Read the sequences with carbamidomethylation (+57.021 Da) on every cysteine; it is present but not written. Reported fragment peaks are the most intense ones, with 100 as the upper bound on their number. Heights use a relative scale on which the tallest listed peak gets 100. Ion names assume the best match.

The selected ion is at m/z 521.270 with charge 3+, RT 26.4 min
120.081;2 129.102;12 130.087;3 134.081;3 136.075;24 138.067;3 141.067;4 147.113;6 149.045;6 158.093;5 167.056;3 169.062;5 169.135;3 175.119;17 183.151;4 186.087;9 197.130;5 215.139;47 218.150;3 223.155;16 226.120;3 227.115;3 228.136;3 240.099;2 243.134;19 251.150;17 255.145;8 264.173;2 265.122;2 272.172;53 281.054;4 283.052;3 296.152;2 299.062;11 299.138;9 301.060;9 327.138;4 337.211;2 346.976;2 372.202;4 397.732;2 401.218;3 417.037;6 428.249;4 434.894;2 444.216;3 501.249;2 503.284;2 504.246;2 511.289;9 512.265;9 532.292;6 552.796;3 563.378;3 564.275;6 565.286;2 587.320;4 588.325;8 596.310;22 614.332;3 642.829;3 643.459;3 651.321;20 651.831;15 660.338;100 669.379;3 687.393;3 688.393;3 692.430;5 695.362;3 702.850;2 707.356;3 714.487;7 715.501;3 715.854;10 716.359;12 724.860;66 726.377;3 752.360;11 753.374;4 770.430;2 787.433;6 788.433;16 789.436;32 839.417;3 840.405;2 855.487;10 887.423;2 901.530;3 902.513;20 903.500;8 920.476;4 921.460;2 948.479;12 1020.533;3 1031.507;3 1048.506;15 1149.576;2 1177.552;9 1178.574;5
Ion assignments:
175.119	y1 +R
272.172	y2 +P
401.218	y3 +E
564.275	y4 +Y
752.360	y6 +TS
948.479	y8 +PV
552.796	y9²⁺ +R
596.310	y10²⁺ +S
660.338	y11²⁺ +Q
724.860	y12²⁺ +E
243.134	b2 +LE
614.332	b5 +QSR
158.093	y1-NH3
255.145	y2-NH3
651.831	y11-NH3²⁺
715.854	y12-H2O²⁺
215.139	a2
169.135	int. PV-CO
197.130	int. PV
372.202	int. QSR
136.075	Imm-Y
716.359	y12-H2O²⁺ M+1
Possible sequences:
1) LEQSRPVTSYEPR (secure)
Elemental formula: C67H108N20O23 | Monoisotopic mass: 1560.7896 Da | Bonds covered: 10 of 12 | Source protein: Complement C3 (LOC127354389, A0A8C4HN87) | Protein's organism: Dicentrarchus labrax | Order not shown by the fragments: P6-V7, T8-S9

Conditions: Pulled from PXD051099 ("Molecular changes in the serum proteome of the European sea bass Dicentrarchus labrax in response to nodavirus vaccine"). The sample was prepared from Dicentrarchus labrax. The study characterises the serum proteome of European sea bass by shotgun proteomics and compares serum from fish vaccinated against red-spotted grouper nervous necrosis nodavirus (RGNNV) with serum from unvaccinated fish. Sample conditions: material: blood serum. Digested with trypsin. Spectra were acquired on Orbitrap Exploris 480.